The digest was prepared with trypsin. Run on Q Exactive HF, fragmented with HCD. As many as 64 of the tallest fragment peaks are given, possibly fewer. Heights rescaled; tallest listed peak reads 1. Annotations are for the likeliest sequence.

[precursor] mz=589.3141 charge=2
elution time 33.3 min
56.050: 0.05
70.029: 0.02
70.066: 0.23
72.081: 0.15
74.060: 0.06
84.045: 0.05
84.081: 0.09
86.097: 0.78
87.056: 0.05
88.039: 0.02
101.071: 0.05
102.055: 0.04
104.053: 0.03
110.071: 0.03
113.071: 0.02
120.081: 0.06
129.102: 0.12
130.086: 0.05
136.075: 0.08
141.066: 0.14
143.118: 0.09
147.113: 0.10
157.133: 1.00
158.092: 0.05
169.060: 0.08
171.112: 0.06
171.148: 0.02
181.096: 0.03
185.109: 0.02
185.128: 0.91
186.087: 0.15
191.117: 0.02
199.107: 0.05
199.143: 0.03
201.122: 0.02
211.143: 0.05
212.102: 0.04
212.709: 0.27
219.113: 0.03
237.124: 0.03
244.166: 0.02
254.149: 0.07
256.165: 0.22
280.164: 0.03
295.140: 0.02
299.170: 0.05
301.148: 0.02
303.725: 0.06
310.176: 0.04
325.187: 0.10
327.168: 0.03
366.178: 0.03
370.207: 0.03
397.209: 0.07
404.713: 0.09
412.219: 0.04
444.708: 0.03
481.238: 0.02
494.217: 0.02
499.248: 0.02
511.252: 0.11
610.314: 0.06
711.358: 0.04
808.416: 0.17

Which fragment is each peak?
70.066,immonium P
72.081,immonium V
74.060,immonium T
84.081,immonium K-NH3
86.097,immonium L/I
87.056,immonium N
129.102,y1-H2O
130.086,y1-NH3
136.075,immonium Y
147.113,y1
157.133,a2
158.092,internal-AN-CO
171.112,internal-PT-CO
181.096,internal-PT-H2O
185.128,b2
186.087,internal-AN
199.107,internal-PT
201.122,internal-TV
212.102,internal-NP
256.165,b3
299.170,internal-LAN
301.148,internal-VNS
310.176,y2
370.207,b4
397.209,y3
404.713,y7^2+
412.219,internal-NPTV
499.248,internal-PTVNS
511.252,y4
610.314,y5
711.358,y6
808.416,y7

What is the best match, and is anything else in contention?
  ALANPTVNSYK - 0.99

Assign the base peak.
m/z 157.133 is labelled a2, which refers to the first 2 residues (AL), charge 1+, minus CO.

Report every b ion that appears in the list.
b2, b3 and b4.